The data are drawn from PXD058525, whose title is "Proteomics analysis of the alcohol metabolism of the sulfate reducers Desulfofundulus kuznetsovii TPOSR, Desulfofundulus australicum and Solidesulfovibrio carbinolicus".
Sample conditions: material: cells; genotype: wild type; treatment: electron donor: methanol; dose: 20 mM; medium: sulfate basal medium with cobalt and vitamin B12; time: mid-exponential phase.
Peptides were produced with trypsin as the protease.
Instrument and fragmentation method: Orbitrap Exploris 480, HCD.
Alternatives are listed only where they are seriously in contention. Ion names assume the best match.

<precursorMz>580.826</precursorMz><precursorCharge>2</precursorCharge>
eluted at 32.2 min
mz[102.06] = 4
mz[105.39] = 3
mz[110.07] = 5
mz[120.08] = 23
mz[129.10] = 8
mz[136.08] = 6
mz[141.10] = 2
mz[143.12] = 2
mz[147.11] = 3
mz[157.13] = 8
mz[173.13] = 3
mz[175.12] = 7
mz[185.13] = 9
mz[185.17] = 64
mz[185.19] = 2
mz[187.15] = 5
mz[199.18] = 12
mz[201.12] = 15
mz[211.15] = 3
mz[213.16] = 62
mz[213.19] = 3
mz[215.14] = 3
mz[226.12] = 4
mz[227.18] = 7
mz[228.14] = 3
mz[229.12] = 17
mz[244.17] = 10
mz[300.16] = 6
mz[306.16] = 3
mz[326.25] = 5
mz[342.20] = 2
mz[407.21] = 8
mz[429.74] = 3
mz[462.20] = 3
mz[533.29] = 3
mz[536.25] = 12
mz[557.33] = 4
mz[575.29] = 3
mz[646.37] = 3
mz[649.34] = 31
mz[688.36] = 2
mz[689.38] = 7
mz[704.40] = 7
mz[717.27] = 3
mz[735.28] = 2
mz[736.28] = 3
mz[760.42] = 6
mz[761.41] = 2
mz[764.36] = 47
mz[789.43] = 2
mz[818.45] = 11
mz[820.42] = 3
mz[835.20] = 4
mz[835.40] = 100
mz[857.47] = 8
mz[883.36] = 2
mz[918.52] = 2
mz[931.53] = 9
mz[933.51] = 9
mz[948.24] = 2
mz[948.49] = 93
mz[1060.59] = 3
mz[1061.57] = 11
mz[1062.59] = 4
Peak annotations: y1 175.12, y2 306.16, y3 407.21, y4 536.25, y5 649.34, y6 764.36, y7 835.40, y8 948.49, y9 1061.57, b2 213.16, b3 326.25, a2 185.17, int. LI-CO 199.18, int. DL-CO 201.12, int. LI 227.18, int. DL 229.12, int. IAD 300.16, Imm-E 102.06
Proposed peptide: VLIADLETMR
Posterior probability: 0.99
Close rivals: none found
Formula: C50H89N13O16S; Theoretical neutral mass: 1159.6271 Da; Matched intensity: 70%; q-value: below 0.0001
Further peaks fit a co-eluting peptide: HM[Oxidation]ESSFFPAGVIMNR/3 at m/z 580.28, with y4 533.29, y6 689.38, b6 735.28, y7 760.42, y8 857.47